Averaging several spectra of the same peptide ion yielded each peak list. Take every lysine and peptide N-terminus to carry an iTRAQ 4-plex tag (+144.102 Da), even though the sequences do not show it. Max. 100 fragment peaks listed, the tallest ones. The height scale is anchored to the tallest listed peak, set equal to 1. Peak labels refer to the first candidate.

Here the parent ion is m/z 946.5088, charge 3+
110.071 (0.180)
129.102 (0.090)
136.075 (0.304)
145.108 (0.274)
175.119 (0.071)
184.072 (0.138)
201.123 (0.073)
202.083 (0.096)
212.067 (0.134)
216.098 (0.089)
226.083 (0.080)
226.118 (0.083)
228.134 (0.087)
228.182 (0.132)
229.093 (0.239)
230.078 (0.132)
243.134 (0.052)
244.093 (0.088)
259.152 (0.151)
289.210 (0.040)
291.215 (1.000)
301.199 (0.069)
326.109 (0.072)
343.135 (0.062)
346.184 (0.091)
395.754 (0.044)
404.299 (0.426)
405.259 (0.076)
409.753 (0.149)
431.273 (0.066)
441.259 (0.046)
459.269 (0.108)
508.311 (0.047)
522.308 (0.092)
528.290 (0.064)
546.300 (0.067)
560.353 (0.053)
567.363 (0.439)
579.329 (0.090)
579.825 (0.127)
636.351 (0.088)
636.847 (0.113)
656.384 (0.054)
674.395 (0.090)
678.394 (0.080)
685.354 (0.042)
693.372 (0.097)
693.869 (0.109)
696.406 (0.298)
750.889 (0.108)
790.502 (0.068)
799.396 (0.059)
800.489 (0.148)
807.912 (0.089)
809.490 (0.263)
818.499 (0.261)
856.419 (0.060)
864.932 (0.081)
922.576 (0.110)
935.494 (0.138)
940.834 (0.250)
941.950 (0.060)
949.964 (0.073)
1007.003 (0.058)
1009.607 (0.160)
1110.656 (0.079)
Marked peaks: 291.215 -> y_1+; 404.299 -> y_2+; 567.363 -> y_3+; 696.406 -> y_4+; 809.490 -> y_5+; 922.576 -> y_6+; 1009.607 -> y_7+; 1110.656 -> y_8+; 259.152 -> b_1+; 346.184 -> b_2+; 459.269 -> b_3+; 546.300 -> b_4+; 818.499 -> b_5+; 409.753 -> b_5++; 522.308 -> b_7++; 579.329 -> b_8++; 636.351 -> b_9++; 693.372 -> b_10++; 678.394 -> y_4-H2O+; 441.259 -> b_3-H2O+; 528.290 -> b_4-H2O+; 800.489 -> b_5-H2O+; 949.964 -> b_15-NH3++; 431.273 -> a_3+; 790.502 -> a_5+; 940.834 -> precursor-NH3+++; 201.123 -> int(SL); 216.098 -> int(NT); 226.118 -> int(PQ); 229.093 -> int(NN); 243.134 -> int(LE); 343.135 -> int(NNN); 560.353 -> int(SLSK); 136.075 -> Y immonium; 145.108 -> cleaved tag; 579.825 -> b_8++ iso1; 636.847 -> b_9++ iso1; 693.869 -> b_10++ iso1
Call: NSLSKPQNNNNNNTSLLEYIK
Estimated probability: 99%
Mods: only the fixed ones | Molecular formula: C113[13C]9H201N34[15N]3O40 | Monoisotopic mass: 2836.5045 Da | Share of listed intensity explained: 72% | Bond coverage: 17 of 20 | Order not fixed by the main ion series: P6-Q7

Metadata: Sample source (organism): Plasmodium falciparum. Fragmentation: HCD.